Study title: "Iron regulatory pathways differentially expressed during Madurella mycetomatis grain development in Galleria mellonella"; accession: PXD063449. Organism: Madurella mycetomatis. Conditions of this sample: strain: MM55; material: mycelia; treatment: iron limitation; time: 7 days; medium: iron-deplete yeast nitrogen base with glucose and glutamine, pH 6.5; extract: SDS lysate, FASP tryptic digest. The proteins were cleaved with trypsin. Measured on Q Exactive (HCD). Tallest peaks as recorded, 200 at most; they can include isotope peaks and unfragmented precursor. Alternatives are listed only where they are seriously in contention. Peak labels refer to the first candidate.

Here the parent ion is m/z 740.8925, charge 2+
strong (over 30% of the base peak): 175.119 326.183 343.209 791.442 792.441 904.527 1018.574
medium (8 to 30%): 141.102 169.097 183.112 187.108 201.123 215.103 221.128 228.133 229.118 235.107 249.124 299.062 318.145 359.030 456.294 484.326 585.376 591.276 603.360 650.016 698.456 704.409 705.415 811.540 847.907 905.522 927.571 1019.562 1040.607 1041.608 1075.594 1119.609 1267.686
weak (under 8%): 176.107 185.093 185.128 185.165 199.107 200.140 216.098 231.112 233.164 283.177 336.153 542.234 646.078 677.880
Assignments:
- internal-PA-CO, 141.102
- internal-PA, 169.097
- y1, 175.119
- internal-LS-H2O, 183.112
- a2, 187.108
- internal-NL-CO, 200.140
- internal-LS, 201.123
- b2, 215.103
- internal-TN, 216.098
- internal-FT-CO, 221.128
- internal-NL, 228.133
- internal-FT-H2O, 231.112
- internal-FT, 249.124
- internal-STF-H2O, 318.145
- y3-NH3, 326.183
- internal-STF, 336.153
- y3, 343.209
- y4, 456.294
- y5, 603.360
- y6, 704.409
- y6 M+1, 705.415
- y7, 791.442
- y7 M+1, 792.441
- y8, 904.527
- y8 M+1, 905.522
- y9, 1018.574
- y10, 1119.609
Assignment: VDFTNLSTFLPAR
Confidence in the match: 0.99
Could also be: none in contention
PTMs: none
Chemical formula: C68H105N17O20
Calculated monoisotopic mass: 1479.7722 Da
Precursor error: -1.2 ppm
Share of listed intensity explained: 68%
Backbone bonds with an ion: 10 of 12
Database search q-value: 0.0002
Organism: Madurella mycetomatis
Cleavage: one end was not made by the enzyme
Stretches of unproven order: V1-D2, P11-A12